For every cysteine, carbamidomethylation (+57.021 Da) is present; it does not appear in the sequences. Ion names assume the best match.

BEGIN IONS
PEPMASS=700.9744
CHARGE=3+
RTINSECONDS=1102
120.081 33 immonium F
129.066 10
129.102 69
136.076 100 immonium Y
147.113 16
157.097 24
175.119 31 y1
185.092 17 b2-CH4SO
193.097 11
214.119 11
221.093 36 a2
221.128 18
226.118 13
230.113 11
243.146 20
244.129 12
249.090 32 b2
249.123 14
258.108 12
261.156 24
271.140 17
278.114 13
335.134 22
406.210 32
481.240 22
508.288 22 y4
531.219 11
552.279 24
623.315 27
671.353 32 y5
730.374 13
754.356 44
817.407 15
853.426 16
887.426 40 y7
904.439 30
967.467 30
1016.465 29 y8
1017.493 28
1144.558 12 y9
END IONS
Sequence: M(ox)TTFEDSEKESEYGYIR (probable, 90%)
Formula: C90H133N21O35S; Precursor error: +1.0 ppm; Bond coverage: 7 of 16; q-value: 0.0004

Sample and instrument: Protease used: trypsin. Mass spectrometer used: Q Exactive.